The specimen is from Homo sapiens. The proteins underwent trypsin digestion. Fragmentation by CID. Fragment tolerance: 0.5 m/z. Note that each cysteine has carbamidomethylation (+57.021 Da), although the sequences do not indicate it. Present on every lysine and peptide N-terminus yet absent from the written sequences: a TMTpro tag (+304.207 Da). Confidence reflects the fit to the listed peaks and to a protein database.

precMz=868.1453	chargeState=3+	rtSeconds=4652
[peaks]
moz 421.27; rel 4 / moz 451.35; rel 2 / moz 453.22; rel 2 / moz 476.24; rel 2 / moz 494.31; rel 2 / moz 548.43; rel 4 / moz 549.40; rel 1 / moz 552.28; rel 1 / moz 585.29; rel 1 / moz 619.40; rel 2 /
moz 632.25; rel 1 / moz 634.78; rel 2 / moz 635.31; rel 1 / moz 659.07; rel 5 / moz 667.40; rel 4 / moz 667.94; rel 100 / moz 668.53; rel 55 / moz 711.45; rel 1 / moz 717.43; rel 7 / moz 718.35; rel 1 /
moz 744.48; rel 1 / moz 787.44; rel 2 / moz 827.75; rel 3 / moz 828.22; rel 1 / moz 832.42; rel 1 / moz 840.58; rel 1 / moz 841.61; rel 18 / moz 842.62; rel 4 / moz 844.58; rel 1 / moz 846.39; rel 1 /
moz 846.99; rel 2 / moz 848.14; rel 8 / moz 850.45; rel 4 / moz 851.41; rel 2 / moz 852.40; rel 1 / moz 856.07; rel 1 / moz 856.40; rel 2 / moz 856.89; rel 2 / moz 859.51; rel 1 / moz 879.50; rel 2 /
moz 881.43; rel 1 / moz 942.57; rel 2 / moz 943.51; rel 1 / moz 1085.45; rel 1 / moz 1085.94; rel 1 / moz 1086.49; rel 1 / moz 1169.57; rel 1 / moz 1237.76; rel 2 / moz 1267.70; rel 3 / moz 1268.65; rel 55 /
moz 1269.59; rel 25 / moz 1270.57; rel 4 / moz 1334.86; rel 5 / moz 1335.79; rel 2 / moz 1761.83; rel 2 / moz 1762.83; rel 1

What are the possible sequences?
{"EGPEPPEEVPPPTTPPVPK": 0.99}

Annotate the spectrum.
  421.27 y5²⁺
  548.43 y2
  549.40 y2+i
  619.40 y9²⁺
  634.78 b9²⁺
  659.07 y10-H2O²⁺
  667.94 y10²⁺
  717.43 b4
  718.35 b4+i
  841.61 y5
  842.62 y5+i
  942.57 y6
  943.51 y6+i
  1237.76 y9
  1268.65 b9
  1269.59 b9+i
  1334.86 y10
  1335.79 y10+i

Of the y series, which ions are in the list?
y2, y5, y6, y9 and y10.

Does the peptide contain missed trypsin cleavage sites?
Zero.

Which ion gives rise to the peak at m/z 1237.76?
m/z 1237.76 represents y9, namely the last 9 residues (PPTTPPVPK), charge 1+.

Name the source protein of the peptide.
Protein PRRC2A (PRRC2A, P48634), residues 597 to 615.